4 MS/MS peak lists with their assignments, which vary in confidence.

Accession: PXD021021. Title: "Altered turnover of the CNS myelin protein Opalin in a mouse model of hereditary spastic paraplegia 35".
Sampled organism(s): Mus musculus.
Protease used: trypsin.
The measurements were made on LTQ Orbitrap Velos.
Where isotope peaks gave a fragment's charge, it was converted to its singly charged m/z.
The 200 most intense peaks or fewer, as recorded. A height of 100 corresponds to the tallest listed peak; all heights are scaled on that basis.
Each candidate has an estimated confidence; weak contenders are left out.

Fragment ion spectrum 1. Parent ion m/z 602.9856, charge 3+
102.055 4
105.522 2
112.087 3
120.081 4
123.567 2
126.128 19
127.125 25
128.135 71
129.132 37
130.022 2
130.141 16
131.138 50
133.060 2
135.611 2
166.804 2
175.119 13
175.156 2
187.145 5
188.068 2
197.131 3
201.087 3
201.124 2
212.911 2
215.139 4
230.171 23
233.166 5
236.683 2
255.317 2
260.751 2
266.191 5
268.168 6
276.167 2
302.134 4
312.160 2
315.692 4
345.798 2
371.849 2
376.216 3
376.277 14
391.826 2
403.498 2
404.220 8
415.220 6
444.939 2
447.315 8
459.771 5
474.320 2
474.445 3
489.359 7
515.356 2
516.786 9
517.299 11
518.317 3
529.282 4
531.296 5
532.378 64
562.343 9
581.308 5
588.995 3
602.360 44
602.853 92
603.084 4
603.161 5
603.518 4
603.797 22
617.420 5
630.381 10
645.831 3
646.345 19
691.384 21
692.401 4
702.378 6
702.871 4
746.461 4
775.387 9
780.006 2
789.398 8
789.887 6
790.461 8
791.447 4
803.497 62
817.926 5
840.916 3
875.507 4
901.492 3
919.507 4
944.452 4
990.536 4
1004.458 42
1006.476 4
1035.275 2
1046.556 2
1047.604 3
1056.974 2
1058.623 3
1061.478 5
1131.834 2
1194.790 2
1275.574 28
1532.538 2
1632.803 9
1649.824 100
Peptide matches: {"[TMT6plex]-C[Propionamide]LEENN[Deamidated]GVDK[TMT6plex]R": "50%", "[TMT6plex]-C[Propionamide]IEENN[Deamidated]GVDK[TMT6plex]R": "50%"}
Identified fragments (top candidate):
* 102.06 = E immonium
* 112.09 = R-NH3 immonium
* 126.13 = tag reporter
* 127.13 = tag reporter
* 128.14 = tag reporter
* 129.13 = tag reporter
* 130.14 = tag reporter
* 131.14 = tag reporter
* 175.12 = y1
* 230.17 = whole tag
* 315.69 = y3-NH3^2
* 404.22 = b1
* 515.36 = y2-NH3
* 516.79 = y7^2
* 517.30 = b2
* 532.38 = y2
* 581.31 = y8^2
* 630.38 = y3-NH3
* 645.83 = y9^2
* 646.35 = b3
* 702.38 = y10^2
* 775.39 = b4
* 803.50 = y5
* 901.49 = y6-NH3
* 1004.46 = b6
* 1061.48 = b7
* 1275.57 = b9

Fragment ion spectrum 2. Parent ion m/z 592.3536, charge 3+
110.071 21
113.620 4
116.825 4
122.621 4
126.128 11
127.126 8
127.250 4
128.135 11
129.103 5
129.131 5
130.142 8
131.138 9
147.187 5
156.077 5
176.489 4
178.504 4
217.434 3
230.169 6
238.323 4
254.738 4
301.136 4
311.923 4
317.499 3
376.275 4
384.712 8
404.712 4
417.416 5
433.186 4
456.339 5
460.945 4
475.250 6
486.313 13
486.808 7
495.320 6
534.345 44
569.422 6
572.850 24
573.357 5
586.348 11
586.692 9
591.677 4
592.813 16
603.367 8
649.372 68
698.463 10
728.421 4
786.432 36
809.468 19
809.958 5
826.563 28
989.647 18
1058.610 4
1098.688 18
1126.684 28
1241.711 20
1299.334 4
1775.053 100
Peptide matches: {"LILEK[TMT6plex]YHDGTK[TMT6plex]": "98%"}
Identified fragments:
* 110.07 = H immonium
* 126.13 = tag reporter
* 127.13 = tag reporter
* 128.14 = tag reporter
* 129.13 = tag reporter
* 130.14 = tag reporter
* 131.14 = tag reporter
* 230.17 = whole tag
* 376.28 = y1
* 384.71 = y5-H2O^2
* 475.25 = y6^2
* 486.31 = b6-H2O^2
* 486.81 = b6-NH3^2
* 495.32 = b6^2
* 534.35 = y3
* 586.35 = precursor-H2O^3
* 649.37 = y4
* 786.43 = y5
* 826.56 = b5
* 1098.69 = a7
* 1126.68 = b7
* 1241.71 = b8
* 1775.05 = precursor

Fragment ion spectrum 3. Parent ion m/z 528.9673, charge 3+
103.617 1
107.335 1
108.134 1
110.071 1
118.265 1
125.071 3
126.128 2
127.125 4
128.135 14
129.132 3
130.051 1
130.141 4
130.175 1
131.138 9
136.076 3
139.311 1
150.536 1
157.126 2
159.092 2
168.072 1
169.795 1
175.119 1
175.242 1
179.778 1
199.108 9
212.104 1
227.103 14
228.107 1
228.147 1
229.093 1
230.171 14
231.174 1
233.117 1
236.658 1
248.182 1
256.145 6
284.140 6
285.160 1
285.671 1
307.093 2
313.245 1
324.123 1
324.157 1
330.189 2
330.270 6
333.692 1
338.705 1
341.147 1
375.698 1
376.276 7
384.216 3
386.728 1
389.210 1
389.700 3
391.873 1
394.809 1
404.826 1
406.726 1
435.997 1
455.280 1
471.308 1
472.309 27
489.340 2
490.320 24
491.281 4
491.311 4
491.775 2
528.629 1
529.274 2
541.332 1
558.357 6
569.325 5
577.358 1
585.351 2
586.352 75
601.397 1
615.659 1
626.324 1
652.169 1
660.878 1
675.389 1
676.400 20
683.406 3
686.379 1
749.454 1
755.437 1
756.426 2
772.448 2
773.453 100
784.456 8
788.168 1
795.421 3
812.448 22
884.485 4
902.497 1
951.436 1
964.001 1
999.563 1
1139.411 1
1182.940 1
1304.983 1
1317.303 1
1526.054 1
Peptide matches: {"K[TMT6plex]NNPEPWNK[TMT6plex]": "60%", "[TMT6plex]-KNNPEPWNK[TMT6plex]": "40%"}
Identified fragments (top candidate):
* 126.13 = tag reporter
* 127.13 = tag reporter
* 128.14 = tag reporter
* 129.13 = tag reporter
* 130.14 = tag reporter
* 131.14 = tag reporter
* 159.09 = W immonium
* 199.11 = int PE-CO
* 212.10 = int NP
* 227.10 = int PE
* 228.11 = int PE+i
* 228.15 = b2-NH3^2
* 229.09 = int NN
* 230.17 = whole tag
* 231.17 = whole tag+i
* 236.66 = b2^2
* 256.15 = int PW-CO
* 284.14 = int PW
* 324.16 = int PEP
* 330.19 = y3-NH3^2
* 330.27 = a1
* 333.69 = b4-NH3^2
* 338.71 = y3^2
* 341.15 = int NPE
* 376.28 = y1
* 406.73 = b5^2
* 455.28 = b2-NH3
* 472.31 = b2
* 490.32 = y2
* 558.36 = a3
* 569.33 = b3-NH3
* 586.35 = b3
* 676.40 = y3
* 683.41 = b4
* 755.44 = y4-H2O
* 756.43 = y4-NH3
* 773.45 = y4
* 784.46 = a5
* 795.42 = b5-NH3
* 812.45 = b5
* 884.49 = y5-H2O
* 902.50 = y5

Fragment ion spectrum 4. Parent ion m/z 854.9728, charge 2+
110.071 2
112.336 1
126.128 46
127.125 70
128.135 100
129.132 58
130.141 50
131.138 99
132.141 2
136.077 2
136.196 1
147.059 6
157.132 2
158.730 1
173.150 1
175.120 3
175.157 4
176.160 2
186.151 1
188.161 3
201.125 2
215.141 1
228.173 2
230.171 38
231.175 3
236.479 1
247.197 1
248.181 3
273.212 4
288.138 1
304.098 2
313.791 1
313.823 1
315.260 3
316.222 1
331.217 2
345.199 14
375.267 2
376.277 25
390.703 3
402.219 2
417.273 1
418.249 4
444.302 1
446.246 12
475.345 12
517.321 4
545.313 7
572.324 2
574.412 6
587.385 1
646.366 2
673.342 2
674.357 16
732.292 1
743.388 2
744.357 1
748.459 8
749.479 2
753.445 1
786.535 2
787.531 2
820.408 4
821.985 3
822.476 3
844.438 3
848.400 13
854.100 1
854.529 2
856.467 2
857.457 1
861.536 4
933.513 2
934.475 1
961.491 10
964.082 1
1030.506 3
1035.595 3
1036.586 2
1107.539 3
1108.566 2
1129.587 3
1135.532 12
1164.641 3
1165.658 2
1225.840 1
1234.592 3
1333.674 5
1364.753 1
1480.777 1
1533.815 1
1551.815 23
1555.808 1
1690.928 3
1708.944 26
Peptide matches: {"[TMT6plex]-DTVQ[Deamidated]C[Propionamide]LC[Propionamide]VVK[TMT6plex]": "99%"}
Identified fragments:
* 126.13 = tag reporter
* 127.13 = tag reporter
* 128.14 = tag reporter
* 129.13 = tag reporter
* 130.14 = tag reporter
* 131.14 = tag reporter
* 132.14 = tag reporter+i
* 201.13 = int TV
* 230.17 = whole tag
* 231.18 = whole tag+i
* 288.14 = int C[Propionamide]L
* 304.10 = int Q[Deamidated]C[Propionamide]
* 345.20 = b1
* 376.28 = y1
* 418.25 = a2
* 446.25 = b2
* 475.35 = y2
* 517.32 = a3
* 545.31 = b3
* 574.41 = y3
* 646.37 = a4
* 674.36 = b4
* 748.46 = y4
* 820.41 = a5
* 848.40 = b5
* 861.54 = y5
* 961.49 = b6
* 1035.60 = y6
* 1107.54 = a7
* 1135.53 = b7
* 1164.64 = y7
* 1234.59 = b8
* 1333.67 = b9
* 1364.75 = y9
* 1708.94 = precursor